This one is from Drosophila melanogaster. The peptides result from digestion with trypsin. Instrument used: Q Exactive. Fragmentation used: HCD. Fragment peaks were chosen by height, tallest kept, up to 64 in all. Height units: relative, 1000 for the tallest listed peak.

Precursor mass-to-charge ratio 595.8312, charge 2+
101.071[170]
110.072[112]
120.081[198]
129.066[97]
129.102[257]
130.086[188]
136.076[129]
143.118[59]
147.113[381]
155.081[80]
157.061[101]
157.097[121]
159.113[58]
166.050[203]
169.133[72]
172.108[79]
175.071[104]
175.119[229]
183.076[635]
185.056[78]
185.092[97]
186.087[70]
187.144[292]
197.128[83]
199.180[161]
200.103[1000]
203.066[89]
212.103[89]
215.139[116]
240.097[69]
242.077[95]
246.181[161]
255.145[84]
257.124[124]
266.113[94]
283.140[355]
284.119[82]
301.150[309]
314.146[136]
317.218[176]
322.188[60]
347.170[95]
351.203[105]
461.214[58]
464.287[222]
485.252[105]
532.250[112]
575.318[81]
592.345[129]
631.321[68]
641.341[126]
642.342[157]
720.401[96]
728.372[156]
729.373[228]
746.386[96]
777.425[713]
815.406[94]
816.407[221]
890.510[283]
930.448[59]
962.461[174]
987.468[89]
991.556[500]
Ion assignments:
- 147.113: y1
- 246.181: y2
- 317.218: y3
- 464.287: y4
- 592.345: y5
- 720.401: y6
- 777.425: y7
- 890.510: y8
- 991.556: y9
- 200.103: b2
- 301.150: b3
- 129.102: y1-H2O
- 130.086: y1-NH3
- 575.318: y5-NH3
- 183.076: b2-NH3
- 283.140: b3-H2O
- 172.108: a2
- 186.087: internal-GQ
- 187.144: internal-TL-CO
- 197.128: internal-TL-H2O
- 215.139: internal-TL
- 257.124: internal-QQ
- 314.146: internal-GQQ
- 347.170: internal-QFA
- 461.214: internal-GQQF
- 101.071: Imm-Q
- 120.081: Imm-F
Interpretation: AQTLGQQFAVK 0.99
Modified residues: none | Theoretical neutral mass: 1189.6455 Da | Error: +2.0 ppm | Share of listed intensity explained: 62% | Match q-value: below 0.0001 | From protein: Nucleolar protein 14 homolog (l(3)07882, Q9VEJ2) | Protein positions: 74-84 | Precursor neutral mass: 1189.648 Da | Residues whose order the peaks leave open: A1-Q2